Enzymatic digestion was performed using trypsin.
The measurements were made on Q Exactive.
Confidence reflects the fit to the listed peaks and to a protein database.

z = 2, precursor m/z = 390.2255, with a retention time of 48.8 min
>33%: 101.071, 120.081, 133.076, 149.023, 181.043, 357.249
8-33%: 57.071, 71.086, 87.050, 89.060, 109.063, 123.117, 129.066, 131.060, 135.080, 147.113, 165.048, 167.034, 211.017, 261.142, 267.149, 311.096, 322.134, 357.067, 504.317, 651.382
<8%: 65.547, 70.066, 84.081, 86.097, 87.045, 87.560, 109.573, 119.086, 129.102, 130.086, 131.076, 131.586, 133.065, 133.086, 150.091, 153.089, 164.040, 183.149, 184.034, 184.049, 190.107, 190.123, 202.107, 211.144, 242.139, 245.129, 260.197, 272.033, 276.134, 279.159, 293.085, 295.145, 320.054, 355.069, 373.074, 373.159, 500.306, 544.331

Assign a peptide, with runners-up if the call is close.
GAFFPLK
Match confidence: 95%

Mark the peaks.
immonium F 120.08 | a2 101.07 | y3 357.25 | b2 129.07 | y1 147.11 | y4 504.32 | y5 651.38 | y2 260.20 | y1-NH3 130.09 | immonium L/I 86.10 | immonium P 70.07 | y1-H2O 129.10 | b3 276.13 | immonium K-NH3 84.08

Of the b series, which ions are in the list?
b2 and b3.

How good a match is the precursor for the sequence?
Calc. m/z 390.2262, error -1.7 ppm.

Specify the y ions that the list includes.
y1, y2, y3, y4 and y5.